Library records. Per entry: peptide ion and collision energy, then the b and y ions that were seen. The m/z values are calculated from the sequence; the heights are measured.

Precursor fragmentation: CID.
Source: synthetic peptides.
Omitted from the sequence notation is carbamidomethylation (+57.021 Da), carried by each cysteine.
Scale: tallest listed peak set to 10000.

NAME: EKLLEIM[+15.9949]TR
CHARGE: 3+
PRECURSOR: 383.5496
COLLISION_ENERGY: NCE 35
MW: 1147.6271
#Ion m/z,abundance,ion
138.587,96,y2²⁺
175.119,464,y1
186.118,37,b3²⁺
212.105,1572,y3²⁺
258.145,155,b2
268.647,7124,y4²⁺
276.167,3813,y2
307.181,220,b5²⁺
333.168,2433,y5²⁺
363.723,835,b6²⁺
371.229,194,b3
389.710,584,y6²⁺
423.202,10000,y3
437.241,592,b7²⁺
446.252,667,y7²⁺
484.313,279,b4
487.765,166,b8²⁺
536.286,3711,y4
613.356,461,b5
665.329,258,y5
726.440,100,b6
891.497,5,y7

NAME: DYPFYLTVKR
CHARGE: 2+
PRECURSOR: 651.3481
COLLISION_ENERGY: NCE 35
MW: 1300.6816
#Ion m/z,abundance,ion
279.098,192,b2
303.214,74,y2
376.150,143,b3
390.242,131,y6²⁺
402.282,131,y3
463.777,146,y7²⁺
503.330,681,y4
512.303,10000,y8²⁺
523.219,126,b4
564.292,25,b9²⁺
593.835,4229,y9²⁺
616.414,675,y5
686.282,184,b5
779.477,976,y6
799.366,112,b6
900.414,93,b7
926.546,591,y7
999.482,53,b8
1023.599,1191,y8
1127.577,28,b9
1186.662,2,y9

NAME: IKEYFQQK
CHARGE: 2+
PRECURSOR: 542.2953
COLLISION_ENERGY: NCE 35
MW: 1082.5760
#Ion m/z,abundance,ion
242.186,1644,b2
275.171,451,y2
341.184,119,b5²⁺
357.184,182,y5²⁺
371.229,1194,b3
403.230,428,y3
405.213,235,b6²⁺
469.243,486,b7²⁺
485.753,5771,y7²⁺
550.298,840,y4
681.361,616,b5
713.362,2998,y5
809.419,676,b6
842.404,10000,y6
937.478,1282,b7
970.499,292,y7

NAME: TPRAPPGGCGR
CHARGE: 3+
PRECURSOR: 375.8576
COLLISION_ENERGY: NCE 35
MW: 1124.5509
#Ion m/z,abundance,ion
175.119,1108,y1
178.108,18,b3²⁺
196.589,408,y3²⁺
199.108,660,b2
213.627,851,b4²⁺
225.100,1122,y4²⁺
232.140,1016,y2
253.611,3391,y5²⁺
262.153,6064,b5²⁺
302.137,4463,y6²⁺
310.679,4844,b6²⁺
339.190,1456,b7²⁺
350.663,5742,y7²⁺
355.209,2427,b3
367.701,4810,b8²⁺
386.182,1443,y8²⁺
392.171,1065,y3
426.246,5767,b4
447.716,1432,b9²⁺
449.193,2761,y4
464.233,1113,y9²⁺
476.227,273,b10²⁺
506.214,10000,y5
512.759,3562,y10²⁺
523.299,1305,b5
603.267,5054,y6
620.352,40,b6
677.373,505,b7
700.320,62,y7
927.458,16,y9

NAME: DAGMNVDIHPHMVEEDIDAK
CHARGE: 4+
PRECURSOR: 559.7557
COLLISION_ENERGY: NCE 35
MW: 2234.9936
#Ion m/z,abundance,ion
167.092,19,y3²⁺
187.071,6211,b2
218.150,2559,y2
223.634,117,y4²⁺
244.093,2262,b3
281.148,1274,y5²⁺
333.177,1087,y3
345.669,199,y6²⁺
375.133,1375,b4
396.185,177,y10³⁺
396.514,177,b11³⁺
410.190,447,y7²⁺
428.536,360,y11³⁺
446.261,1469,y4
473.217,1199,b13³⁺
474.222,779,y12³⁺
477.211,514,b9²⁺
489.176,999,b5
511.917,10000,y13³⁺
516.231,936,b14³⁺
525.245,912,y9²⁺
550.259,8804,y14³⁺
559.245,23,b15³⁺
561.288,13,y5
583.282,5073,y15³⁺
588.245,514,b6
594.267,749,b11²⁺
597.587,778,b16³⁺
635.282,266,b17³⁺
642.300,2976,y11²⁺
659.787,1058,b12²⁺
673.624,1447,b18³⁺
690.330,3530,y6
697.303,624,b19³⁺
703.272,1394,b7
709.321,818,b13²⁺
710.830,5811,y12²⁺
767.372,2832,y13²⁺
816.356,267,b8
819.373,1536,y7
824.885,5664,y14²⁺
838.364,266,b15²⁺
874.420,1926,y15²⁺
895.877,572,b16²⁺
918.441,2159,y8
931.441,3501,y16²⁺
952.419,537,b17²⁺
953.415,544,b9
1049.482,23,y9
1050.467,15,b10
1060.991,42,y19²⁺
1186.541,81,y10
1187.526,31,b11
1283.594,40,y11
1318.567,13,b12

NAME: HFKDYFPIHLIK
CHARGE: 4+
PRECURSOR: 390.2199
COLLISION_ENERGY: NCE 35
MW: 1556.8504
#Ion m/z,abundance,ion
138.415,110,b3³⁺
143.071,25,b2²⁺
147.113,2015,y1
187.144,265,y3²⁺
207.118,252,b3²⁺
231.111,99,b5³⁺
240.830,426,y6³⁺
255.674,4702,y4²⁺
260.197,1523,y2
264.632,5356,b4²⁺
280.134,165,b6³⁺
285.135,2477,b2
289.853,144,y7³⁺
312.216,400,y5²⁺
312.485,400,b7³⁺
344.208,462,y8³⁺
346.164,2402,b5²⁺
350.180,56,b8³⁺
360.742,10000,y6²⁺
373.281,6240,y3
382.550,667,y9³⁺
395.866,990,b9³⁺
413.230,900,b3
419.698,3108,b6²⁺
425.248,608,y10³⁺
433.561,1973,b10³⁺
434.276,5312,y7²⁺
468.224,4041,b7²⁺
471.256,645,b11³⁺
474.271,2499,y11³⁺
510.340,7217,y4
515.808,1631,y8²⁺
524.766,7202,b8²⁺
528.257,602,b4
573.321,568,y9²⁺
593.296,5913,b9²⁺
623.424,659,y5
637.369,38,y10²⁺
649.838,2476,b10²⁺
691.320,168,b5
720.477,3062,y6
838.388,602,b6
867.545,107,y7
1048.525,65,b8

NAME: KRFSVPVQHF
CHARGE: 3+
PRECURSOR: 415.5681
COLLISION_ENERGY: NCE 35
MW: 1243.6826
#Ion m/z,abundance,ion
152.076,1,y2²⁺
166.086,518,y1
216.106,9,y3²⁺
216.640,18,b3²⁺
260.156,103,b4²⁺
265.640,17,y4²⁺
285.203,107,b2
303.145,293,y2
314.166,10000,y5²⁺
358.216,383,b6²⁺
363.700,68,y6²⁺
407.750,113,b7²⁺
431.204,379,y3
432.272,226,b3
471.780,468,b8²⁺
519.304,136,b4
530.272,706,y4
540.309,1749,b9²⁺
558.801,190,y9²⁺
618.372,2949,b5
627.325,4167,y5
715.425,10,b6
726.393,14,y6
813.425,3,y7
814.493,12,b7
942.552,26,b8
960.494,2,y8

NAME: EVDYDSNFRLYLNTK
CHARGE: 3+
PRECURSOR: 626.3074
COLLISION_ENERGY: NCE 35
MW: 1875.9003
#Ion m/z,abundance,ion
229.118,149,b2
238.147,9,y4²⁺
248.160,63,y2
319.679,40,y5²⁺
344.145,52,b3
362.203,132,y3
376.221,125,y6²⁺
454.272,714,y7²⁺
475.287,527,y4
507.209,55,b4
527.806,898,y8²⁺
584.827,792,y9²⁺
620.286,278,b10²⁺
628.343,181,y10²⁺
638.351,529,y5
685.857,10000,y11²⁺
751.435,494,y6
767.388,2632,y12²⁺
824.902,3965,y13²⁺
865.905,13,b14²⁺
874.436,106,y14²⁺
907.536,7,y7
970.379,4,b8
1054.604,9,y8
1239.564,4,b10

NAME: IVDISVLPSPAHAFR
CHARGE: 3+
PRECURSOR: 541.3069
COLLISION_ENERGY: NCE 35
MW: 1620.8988
#Ion m/z,abundance,ion
175.119,3,y1
213.160,601,b2
265.645,7,y4²⁺
301.164,14,y5²⁺
322.187,14,y2
328.187,478,b3
349.690,96,y6²⁺
393.206,62,y7²⁺
393.224,62,y3
441.271,1842,b4
441.733,1842,y8²⁺
498.275,1593,y9²⁺
528.303,363,b5
530.283,33,y4
547.809,53,y10²⁺
591.325,3403,y11²⁺
601.320,16,y5
627.371,302,b6
647.867,1035,y12²⁺
698.373,130,y6
705.380,10000,y13²⁺
740.455,318,b7
754.915,554,y14²⁺
785.405,21,y7
837.508,14,b8
882.458,466,y8
924.540,11,b9
995.542,34,y9

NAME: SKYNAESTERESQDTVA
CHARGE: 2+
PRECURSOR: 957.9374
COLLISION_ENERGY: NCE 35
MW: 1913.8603
#Ion m/z,abundance,ion
379.198,127,b3
405.198,5,y4
441.204,7,b8²⁺
493.241,59,b4
533.257,30,y5
564.278,152,b5
568.265,14,y10²⁺
583.775,25,b10²⁺
620.289,17,y6
648.297,127,b11²⁺
676.302,180,y12²⁺
691.813,59,b12²⁺
693.320,389,b6
749.331,42,y7
755.842,819,b13²⁺
780.352,186,b7
813.356,3157,b14²⁺
850.374,327,y15²⁺
863.879,2998,b15²⁺
881.400,256,b8
905.432,862,y8
913.414,10000,b16²⁺
1010.443,229,b9
1034.475,363,y9
1135.523,326,y10
1166.544,298,b10
1222.555,1044,y11
1295.586,571,b11
1351.597,481,y12
1382.618,250,b12
1422.634,327,y13
1510.677,160,b13
1536.677,341,y14
1625.704,119,b14
1699.741,398,y15
1726.751,26,b15

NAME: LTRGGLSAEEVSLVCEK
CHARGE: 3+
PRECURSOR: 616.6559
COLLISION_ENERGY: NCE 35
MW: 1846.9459
#Ion m/z,abundance,ion
186.124,64,b3²⁺
215.139,65,b2
243.145,117,b5²⁺
268.131,69,y4²⁺
276.155,289,y2
324.673,88,y5²⁺
343.203,74,b7²⁺
368.189,97,y6²⁺
371.240,163,b3
417.723,486,y7²⁺
428.262,208,b4
436.186,2588,y3
443.243,614,b9²⁺
482.244,341,y8²⁺
485.283,465,b5
507.764,1608,b10²⁺
535.254,3474,y4
546.766,572,y9²⁺
557.299,3601,b11²⁺
582.284,665,y10²⁺
598.367,10000,b6
600.815,1968,b12²⁺
648.339,2827,y5
657.357,2294,b13²⁺
682.342,367,y12²⁺
685.399,455,b7
706.891,2266,b14²⁺
735.371,3259,y6
739.364,302,y14²⁺
756.436,384,b8
786.906,710,b15²⁺
817.414,488,y15²⁺
834.439,864,y7
867.938,388,y16²⁺
885.479,323,b9
963.482,338,y8
1014.521,346,b10
1092.524,19,y9
1113.590,76,b11
1163.561,14,y10
1313.706,11,b13
1363.677,22,y12

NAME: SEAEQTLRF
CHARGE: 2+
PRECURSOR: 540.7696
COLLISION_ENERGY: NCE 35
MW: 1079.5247
#Ion m/z,abundance,ion
166.086,511,y1
217.082,2164,b2
268.663,5,y4²⁺
288.119,924,b3
322.187,3086,y2
332.692,87,y5²⁺
397.214,47,y6²⁺
417.162,1096,b4
432.732,815,y7²⁺
435.271,1578,y3
458.230,10000,b8²⁺
497.254,102,y8²⁺
536.319,102,y4
545.220,239,b5
646.268,802,b6
664.378,2350,y5
759.352,856,b7
793.420,1575,y6
864.457,4348,y7
915.453,2102,b8
993.500,7,y8